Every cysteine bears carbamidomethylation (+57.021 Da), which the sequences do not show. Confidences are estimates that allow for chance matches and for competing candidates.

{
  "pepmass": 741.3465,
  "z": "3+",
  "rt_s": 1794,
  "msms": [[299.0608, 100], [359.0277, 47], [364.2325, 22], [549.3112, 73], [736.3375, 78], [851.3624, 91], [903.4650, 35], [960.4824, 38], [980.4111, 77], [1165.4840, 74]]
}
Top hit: ILHANPEQGPGQEDSNCVTR (probable, 90%)
PTMs: only the fixed ones
Mass error: -0.2 ppm
Intensity explained: 77%
Cleavages seen: 8 of 19
From protein: ferroxidase (CP, A0A3Q1NJB1)
Position in protein: 158-177
Fragment matches: 364.2325 = b3; 549.3112 = b5; 736.3375 = y6; 851.3624 = y7; 903.4650 = b8; 960.4824 = b9; 980.4111 = y8; 1165.4840 = y10

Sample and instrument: The sample derives from Bos taurus. The study asks how infection with the parasite Theileria annulata changes the protein cargo of extracellular vesicles released by host cells. EV were isolated from a bovine lymphosarcoma cell line (BL20) and the same line infected in vitro with T. annulata (TBL20), with six biological replicates each, and compared by label-free proteomics. Recorded for this sample: strain: TBL20 (BL20 infected with Theileria annulata Hissar); material: extracellular vesicles from culture supernatant; treatment: Theileria annulata infection; time: 12 hours conditioning; medium: RPMI with 20% EV-depleted fetal calf serum; extract: ultracentrifugation EV pellet, tryptic digest. The sample was digested using trypsin. Tandem mass spectra were obtained on Q Exactive.